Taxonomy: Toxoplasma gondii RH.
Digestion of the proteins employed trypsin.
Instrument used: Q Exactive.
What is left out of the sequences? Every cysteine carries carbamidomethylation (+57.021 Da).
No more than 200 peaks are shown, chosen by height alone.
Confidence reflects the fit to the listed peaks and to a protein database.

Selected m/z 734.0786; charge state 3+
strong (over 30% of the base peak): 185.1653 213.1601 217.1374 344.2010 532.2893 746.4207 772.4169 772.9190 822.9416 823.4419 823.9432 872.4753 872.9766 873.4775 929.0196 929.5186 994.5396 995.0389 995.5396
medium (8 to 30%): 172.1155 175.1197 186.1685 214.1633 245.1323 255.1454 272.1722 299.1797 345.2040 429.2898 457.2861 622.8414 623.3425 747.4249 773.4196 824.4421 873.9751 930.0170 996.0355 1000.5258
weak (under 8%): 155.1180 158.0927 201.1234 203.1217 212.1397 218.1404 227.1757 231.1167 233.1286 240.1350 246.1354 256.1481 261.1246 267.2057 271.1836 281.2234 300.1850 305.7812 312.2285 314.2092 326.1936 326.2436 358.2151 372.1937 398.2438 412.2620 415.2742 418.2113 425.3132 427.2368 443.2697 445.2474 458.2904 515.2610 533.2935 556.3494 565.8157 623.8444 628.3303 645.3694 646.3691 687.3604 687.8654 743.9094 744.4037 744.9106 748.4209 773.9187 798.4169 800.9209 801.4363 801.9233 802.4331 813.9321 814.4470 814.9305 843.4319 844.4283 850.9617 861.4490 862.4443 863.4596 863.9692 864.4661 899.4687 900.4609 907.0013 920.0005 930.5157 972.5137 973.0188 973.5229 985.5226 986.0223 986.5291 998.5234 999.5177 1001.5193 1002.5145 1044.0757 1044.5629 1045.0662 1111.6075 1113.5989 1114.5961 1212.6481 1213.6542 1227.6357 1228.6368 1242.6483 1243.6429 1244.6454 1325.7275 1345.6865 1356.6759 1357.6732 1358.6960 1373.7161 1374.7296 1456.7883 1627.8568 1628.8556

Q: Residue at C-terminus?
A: Arginine, R.

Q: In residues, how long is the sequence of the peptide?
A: Length: 19 residues.

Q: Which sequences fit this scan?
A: LVMLVTGIENIRDTIPYPR
Confidence: 99%

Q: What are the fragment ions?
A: 175.1197 y1, 272.1722 y2, 532.2893 y4, 645.3694 y5, 746.4207 y6, 861.4490 y7, 565.8157 y9(2+), 622.8414 y10(2+), 1373.7161 y11, 687.3604 y11(2+), 743.9094 y12(2+), 772.4169 y13(2+), 822.9416 y14(2+), 872.4753 y15(2+), 929.0196 y16(2+), 994.5396 y17(2+), 1044.0757 y18(2+), 213.1601 b2, 344.2010 b3, 457.2861 b4, 556.3494 b5, 158.0927 y1-NH3, 255.1454 y2-NH3, 418.2113 y3-NH3, 515.2610 y4-NH3, 843.4319 y7-H2O, 844.4283 y7-NH3, 1000.5258 y8-NH3, 1113.5989 y9-NH3, 1627.8568 y14-NH3, 813.9321 y14-H2O(2+), 863.4596 y15-H2O(2+), 985.5226 y17-H2O(2+), 326.1936 b3-H2O, 185.1653 a2, 429.2898 a4, 201.1234 internal VT, 203.1217 internal VM-CO, 217.1374 internal ML-CO, 231.1167 internal VM, 233.1286 internal PY-CO, 245.1323 internal ML, 261.1246 internal PY, 314.2092 internal LVT, 443.2697 internal VMLV, 445.2474 internal MLVT, 186.1685 a2 iso1, 214.1633 b2 iso1, 218.1404 internal ML-CO iso1, 246.1354 internal ML iso1, 256.1481 y2-NH3 iso1, 345.2040 b3 iso1, 458.2904 b4 iso1, 533.2935 y4 iso1, 623.3425 y10(2+) iso1, 623.8444 y10(2+) iso2, 646.3691 y5 iso1, 687.8654 y11(2+) iso1, 747.4249 y6 iso1, 772.9190 y13(2+) iso1, 773.4196 y13(2+) iso2, 773.9187 y13(2+) iso3, 823.4419 y14(2+) iso1, 823.9432 y14(2+) iso2, 824.4421 y14(2+) iso3, 863.9692 y15-H2O(2+) iso1, 864.4661 y15-H2O(2+) iso2, 872.9766 y15(2+) iso1, 873.4775 y15(2+) iso2, 873.9751 y15(2+) iso3, 929.5186 y16(2+) iso1, 930.0170 y16(2+) iso2, 930.5157 y16(2+) iso3, 986.0223 y17-H2O(2+) iso1, 986.5291 y17-H2O(2+) iso2, 995.0389 y17(2+) iso1, 995.5396 y17(2+) iso2, 996.0355 y17(2+) iso3, 1114.5961 y9-NH3 iso1, 1374.7296 y11 iso1, 1628.8556 y14-NH3 iso1

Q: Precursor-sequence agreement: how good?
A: By calculation the m/z is 734.0768, which means an error of +2.5 ppm.

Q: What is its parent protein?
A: asparagine--tRNA ligase (BN1205_017780, B9Q605), residues 651 to 669.

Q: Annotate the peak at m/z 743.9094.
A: The signal at m/z 743.9094 is annotated y12(2+): the last 12 residues (IENIRDTIPYPR), charge 2+.

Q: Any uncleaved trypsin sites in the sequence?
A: The count is 1, after R12.